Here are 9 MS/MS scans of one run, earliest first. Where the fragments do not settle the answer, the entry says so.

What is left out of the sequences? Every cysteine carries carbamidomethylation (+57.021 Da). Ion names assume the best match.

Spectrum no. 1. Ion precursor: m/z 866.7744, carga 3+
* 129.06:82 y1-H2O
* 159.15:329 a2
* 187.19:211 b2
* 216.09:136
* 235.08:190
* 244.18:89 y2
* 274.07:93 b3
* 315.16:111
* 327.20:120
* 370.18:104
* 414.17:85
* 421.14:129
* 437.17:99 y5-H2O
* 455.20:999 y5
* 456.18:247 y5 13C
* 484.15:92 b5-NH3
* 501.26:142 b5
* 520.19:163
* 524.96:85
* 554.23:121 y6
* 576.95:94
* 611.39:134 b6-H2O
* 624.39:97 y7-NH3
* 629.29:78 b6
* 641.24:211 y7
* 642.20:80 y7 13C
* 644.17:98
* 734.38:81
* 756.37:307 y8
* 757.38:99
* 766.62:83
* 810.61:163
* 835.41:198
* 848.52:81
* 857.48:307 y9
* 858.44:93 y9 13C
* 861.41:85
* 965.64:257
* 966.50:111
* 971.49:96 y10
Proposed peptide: SVSNLQKPTQSISQENTN[Deamidated]SVPGGPK (probable)
Backbone bonds with an ion: 11 of 24
Protein's organism: Mus musculus

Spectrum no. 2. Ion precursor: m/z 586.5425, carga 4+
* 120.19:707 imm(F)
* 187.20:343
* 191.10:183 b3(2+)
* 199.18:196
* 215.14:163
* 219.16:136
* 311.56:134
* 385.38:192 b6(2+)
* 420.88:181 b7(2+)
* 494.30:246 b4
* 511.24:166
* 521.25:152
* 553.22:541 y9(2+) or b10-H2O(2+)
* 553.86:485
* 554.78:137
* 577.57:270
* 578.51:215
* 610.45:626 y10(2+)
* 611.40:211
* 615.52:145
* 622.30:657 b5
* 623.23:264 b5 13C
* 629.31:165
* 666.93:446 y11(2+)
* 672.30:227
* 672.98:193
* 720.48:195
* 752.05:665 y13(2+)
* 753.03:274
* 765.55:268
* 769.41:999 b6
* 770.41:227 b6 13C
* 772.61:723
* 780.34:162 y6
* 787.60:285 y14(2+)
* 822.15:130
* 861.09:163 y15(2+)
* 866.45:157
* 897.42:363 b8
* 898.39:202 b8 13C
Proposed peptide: HQDLQFAGILNPLDSPHHM[Oxidation]R at M+1 (uncertain); or HQDLQFAGLLNPLDSPHHM[Oxidation]R at M+1 (uncertain)

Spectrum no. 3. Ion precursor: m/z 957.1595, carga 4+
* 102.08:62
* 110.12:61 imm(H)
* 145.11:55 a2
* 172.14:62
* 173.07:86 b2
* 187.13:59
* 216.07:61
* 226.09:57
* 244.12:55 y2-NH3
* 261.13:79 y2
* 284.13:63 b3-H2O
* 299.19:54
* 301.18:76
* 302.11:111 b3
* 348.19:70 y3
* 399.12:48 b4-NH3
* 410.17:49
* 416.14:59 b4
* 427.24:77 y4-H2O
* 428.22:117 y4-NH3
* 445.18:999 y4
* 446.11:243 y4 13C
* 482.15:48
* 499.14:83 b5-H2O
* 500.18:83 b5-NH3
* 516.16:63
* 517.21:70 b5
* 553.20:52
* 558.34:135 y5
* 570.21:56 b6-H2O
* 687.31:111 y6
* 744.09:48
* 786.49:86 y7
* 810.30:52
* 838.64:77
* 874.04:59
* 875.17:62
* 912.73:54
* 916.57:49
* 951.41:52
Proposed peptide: N[Deamidated]GENTANGEENGAHTIANNHTDMMEVDGDVEIPSNK (favoured)

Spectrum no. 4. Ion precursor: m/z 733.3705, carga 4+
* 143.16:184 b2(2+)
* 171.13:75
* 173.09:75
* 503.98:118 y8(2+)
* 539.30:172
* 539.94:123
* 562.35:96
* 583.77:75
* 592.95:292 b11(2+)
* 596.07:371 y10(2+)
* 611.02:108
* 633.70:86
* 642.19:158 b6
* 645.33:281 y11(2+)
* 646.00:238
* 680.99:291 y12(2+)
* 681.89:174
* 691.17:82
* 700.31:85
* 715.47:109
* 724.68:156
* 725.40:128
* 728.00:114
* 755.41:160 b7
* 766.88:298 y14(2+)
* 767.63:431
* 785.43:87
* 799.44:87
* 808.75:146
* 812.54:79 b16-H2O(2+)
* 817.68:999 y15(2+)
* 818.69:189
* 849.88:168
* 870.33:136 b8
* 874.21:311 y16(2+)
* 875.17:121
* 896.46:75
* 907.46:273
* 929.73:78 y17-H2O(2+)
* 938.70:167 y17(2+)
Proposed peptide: HM[Oxidation]DGGQIDGQEITATAVLAPW[Trp->Kynurenin]PRPPPR (favoured)

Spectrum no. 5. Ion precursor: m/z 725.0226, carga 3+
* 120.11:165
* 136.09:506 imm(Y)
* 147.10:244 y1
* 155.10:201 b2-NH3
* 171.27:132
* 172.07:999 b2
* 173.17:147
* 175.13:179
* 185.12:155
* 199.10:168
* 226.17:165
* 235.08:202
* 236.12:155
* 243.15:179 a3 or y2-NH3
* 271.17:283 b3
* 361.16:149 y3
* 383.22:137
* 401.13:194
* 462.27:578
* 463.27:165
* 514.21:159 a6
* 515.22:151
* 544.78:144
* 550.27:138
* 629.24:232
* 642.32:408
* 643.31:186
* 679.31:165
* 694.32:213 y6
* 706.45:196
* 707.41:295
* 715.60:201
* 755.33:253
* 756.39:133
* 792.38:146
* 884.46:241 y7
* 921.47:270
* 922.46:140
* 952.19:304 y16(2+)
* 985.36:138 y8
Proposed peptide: GNVPSSELQIYTW[Trp->Kynurenin]M[Oxidation]DATLK (uncertain)

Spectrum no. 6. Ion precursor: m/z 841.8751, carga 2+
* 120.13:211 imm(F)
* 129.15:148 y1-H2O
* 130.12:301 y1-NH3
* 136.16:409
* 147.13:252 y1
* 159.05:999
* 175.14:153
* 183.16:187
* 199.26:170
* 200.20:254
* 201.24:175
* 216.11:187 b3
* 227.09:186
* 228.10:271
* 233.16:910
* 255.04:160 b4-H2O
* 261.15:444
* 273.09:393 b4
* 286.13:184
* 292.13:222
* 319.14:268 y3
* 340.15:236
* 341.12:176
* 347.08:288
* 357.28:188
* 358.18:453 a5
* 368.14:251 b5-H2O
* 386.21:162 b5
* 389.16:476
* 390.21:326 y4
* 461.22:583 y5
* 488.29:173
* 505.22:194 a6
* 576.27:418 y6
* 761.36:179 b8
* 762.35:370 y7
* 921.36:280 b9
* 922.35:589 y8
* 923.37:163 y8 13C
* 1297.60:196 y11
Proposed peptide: GTGGIFEVCWN[Deamidated]AAGDK (secure)
Backbone bonds with an ion: 10 of 15
Protein's organism: Mus musculus

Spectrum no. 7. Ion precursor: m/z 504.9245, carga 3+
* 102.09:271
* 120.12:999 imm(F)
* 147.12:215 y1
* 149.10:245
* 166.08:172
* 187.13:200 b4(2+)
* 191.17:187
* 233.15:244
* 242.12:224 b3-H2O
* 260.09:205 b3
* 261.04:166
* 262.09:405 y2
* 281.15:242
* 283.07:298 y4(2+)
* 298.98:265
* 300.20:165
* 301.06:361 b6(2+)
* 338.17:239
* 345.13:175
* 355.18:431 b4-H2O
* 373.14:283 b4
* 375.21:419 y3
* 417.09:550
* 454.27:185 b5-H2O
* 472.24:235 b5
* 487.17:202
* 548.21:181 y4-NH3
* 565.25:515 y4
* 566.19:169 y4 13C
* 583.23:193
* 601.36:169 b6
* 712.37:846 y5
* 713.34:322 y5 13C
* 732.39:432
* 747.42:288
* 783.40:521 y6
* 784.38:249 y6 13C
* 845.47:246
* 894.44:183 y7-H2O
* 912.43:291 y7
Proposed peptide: TGTLVEEAFW[Trp->Kynurenin]IDK (probable)
Backbone bonds with an ion: 10 of 12
Protein's organism: Mus musculus

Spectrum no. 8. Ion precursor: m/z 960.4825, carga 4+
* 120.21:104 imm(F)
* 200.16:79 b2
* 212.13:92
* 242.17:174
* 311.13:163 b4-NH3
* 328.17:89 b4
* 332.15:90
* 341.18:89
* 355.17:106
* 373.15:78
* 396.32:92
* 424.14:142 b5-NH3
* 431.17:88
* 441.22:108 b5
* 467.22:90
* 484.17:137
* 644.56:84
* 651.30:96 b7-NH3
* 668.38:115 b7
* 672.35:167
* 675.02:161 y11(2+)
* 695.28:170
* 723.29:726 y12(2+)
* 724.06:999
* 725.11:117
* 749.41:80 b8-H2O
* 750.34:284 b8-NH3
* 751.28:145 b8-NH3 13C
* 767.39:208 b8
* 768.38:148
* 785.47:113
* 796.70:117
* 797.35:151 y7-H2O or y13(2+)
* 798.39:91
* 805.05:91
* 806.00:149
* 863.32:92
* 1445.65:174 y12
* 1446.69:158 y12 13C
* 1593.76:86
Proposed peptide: QAAGIINVPNPGSNQPAYVLQIFPPCEFSESHLSR at M+1 (uncertain)

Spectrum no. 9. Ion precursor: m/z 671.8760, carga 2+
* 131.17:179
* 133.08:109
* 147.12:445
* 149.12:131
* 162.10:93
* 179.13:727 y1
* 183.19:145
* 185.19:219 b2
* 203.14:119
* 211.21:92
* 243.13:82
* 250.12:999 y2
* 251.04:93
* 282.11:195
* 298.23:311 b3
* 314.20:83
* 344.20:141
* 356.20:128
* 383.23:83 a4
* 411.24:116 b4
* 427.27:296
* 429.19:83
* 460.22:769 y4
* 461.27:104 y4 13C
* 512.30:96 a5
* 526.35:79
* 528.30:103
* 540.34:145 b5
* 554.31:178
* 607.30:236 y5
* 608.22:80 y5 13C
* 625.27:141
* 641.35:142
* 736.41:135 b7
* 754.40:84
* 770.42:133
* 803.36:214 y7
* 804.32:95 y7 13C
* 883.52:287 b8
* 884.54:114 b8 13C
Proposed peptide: LALLEPVFPIAC (secure)
Backbone bonds with an ion: 8 of 11
Protein's organism: Mus musculus

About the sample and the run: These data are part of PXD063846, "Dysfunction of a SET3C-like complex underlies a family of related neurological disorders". This sample is of Mus musculus origin. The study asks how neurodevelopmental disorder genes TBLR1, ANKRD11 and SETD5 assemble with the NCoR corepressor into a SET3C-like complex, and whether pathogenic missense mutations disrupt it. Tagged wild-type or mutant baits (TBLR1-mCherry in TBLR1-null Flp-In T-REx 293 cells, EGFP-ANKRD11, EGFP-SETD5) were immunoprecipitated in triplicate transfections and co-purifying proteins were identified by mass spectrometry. Immunoprecipitation of tagged baits from transfected human 293 cells; in-gel or FASP trypsin digestion; nanoLC on 50 cm EASY-Spray C18 column, 190 min gradient; Orbitrap Fusion Lumos DDA or Orbitrap Exploris 480 DIA; MaxQuant. Protease used: trypsin. The data were collected using HCD fragmentation. Low-resolution MS/MS; allow 0.5 m/z on fragment masses.